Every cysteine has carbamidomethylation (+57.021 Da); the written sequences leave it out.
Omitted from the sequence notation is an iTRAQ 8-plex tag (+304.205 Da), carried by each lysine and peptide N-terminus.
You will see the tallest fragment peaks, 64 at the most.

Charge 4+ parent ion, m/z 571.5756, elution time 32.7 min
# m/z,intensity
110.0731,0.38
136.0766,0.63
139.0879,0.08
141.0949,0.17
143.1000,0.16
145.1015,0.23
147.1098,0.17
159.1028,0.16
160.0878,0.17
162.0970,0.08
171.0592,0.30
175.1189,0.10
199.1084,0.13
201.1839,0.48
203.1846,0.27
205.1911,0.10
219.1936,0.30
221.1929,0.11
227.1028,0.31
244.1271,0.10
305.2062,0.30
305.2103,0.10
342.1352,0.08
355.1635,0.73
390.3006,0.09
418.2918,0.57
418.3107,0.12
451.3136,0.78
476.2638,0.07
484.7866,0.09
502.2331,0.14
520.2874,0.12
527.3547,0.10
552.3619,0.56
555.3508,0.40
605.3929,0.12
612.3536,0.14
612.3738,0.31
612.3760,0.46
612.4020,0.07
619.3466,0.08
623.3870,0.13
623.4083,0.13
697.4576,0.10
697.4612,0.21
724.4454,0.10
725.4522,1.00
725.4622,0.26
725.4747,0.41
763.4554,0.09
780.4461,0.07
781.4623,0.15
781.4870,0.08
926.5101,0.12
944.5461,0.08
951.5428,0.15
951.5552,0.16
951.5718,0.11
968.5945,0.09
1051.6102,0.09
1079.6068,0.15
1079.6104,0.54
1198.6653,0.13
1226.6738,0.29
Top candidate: LHGLPEQFLYGTATK, probability 0.99
Modifications: only the fixed ones | Formula: C92[13C]14H167N25[15N]2O28 | Theoretical neutral mass: 2282.2884 Da | Cleavages seen: 13 of 14 | From protein: DNA topoisomerase 2-beta (Top2b, Q64511) | Location: 686-700 | Protein's organism: Mus musculus | Precursor neutral mass: 2282.273 Da | Order not fixed by the main ion series: P5-E6
Annotated peaks: 110.0731 [imm H], 136.0766 [imm Y], 199.1084 [internal PE-CO], 227.1028 [internal PE], 305.2103 [intact tag], 390.3006 [a1], 418.2918 [b1], 451.3136 [y1], 527.3547 [a2], 552.3619 [y2], 555.3508 [b2], 605.3929 [y3-H2O], 612.3760 [b3], 623.4083 [y3], 697.4612 [a4], 724.4454 [y4], 725.4622 [b4], 763.4554 [y5-H2O], 781.4623 [y5], 926.5101 [y6-H2O], 944.5461 [y6], 951.5552 [b6], 1051.6102 [a7], 1079.6104 [b7], 1226.6738 [b8]

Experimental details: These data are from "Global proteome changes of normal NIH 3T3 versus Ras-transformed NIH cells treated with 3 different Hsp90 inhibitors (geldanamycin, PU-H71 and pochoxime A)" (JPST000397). Sample from Mus musculus. Sample details: material: cultured fibroblast cells; time: 24 h treatment; medium: DMEM with 10% fetal bovine serum; mixed in run: normal NIH-3T3 and Ras-transformed NIH-3T3 cells treated with vehicle (DMSO), geldanamycin, PU-H71 or pochoxime A. enzyme=trypsin. Note that the instrument was TripleTOF 5600.